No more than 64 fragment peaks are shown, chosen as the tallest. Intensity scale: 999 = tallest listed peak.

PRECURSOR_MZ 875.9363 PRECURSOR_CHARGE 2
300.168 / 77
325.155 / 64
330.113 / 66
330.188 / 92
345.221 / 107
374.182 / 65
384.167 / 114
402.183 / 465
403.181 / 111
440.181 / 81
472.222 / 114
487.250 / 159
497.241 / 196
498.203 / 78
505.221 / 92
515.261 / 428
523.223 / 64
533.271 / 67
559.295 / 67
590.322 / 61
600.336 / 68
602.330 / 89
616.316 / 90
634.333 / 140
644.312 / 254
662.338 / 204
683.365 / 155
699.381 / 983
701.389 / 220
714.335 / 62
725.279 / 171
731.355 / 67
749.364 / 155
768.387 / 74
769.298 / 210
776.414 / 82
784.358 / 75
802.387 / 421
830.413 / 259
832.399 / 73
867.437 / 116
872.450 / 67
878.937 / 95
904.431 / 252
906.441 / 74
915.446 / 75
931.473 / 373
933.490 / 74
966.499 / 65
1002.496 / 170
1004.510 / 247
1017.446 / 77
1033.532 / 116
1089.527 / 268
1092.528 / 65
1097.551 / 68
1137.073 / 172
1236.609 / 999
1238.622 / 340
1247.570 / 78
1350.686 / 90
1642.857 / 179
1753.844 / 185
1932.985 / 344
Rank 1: NTWLFSATMPQEVAR (confidence 99%)
Theoretical neutral mass: 1749.8508 Da
Precursor mass error: +4.1 ppm
Matched intensity: 55%
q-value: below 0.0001
Organism: Flavobacterium johnsoniae
Explained peaks: 1236.61 is y11, 699.38 is y6, 402.18 is b3, 515.26 is b4, 802.39 is b7-H2O, 931.47 is y8, 1089.53 is y10, 830.41 is y7, 644.31 is b5-H2O, 904.43 is b8-NH3, 662.34 is b5, 497.24 is b4-H2O, 1002.50 is y9, 749.36 is b6, 634.33 is a5, 384.17 is b3-H2O, 345.22 is y3, 602.33 is y5, 768.39 is y13^2, 731.36 is b6-H2O, 374.18 is a3

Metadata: Sample species: Flavobacterium johnsoniae. Digestion: trypsin. Spectra from timsTOF Pro.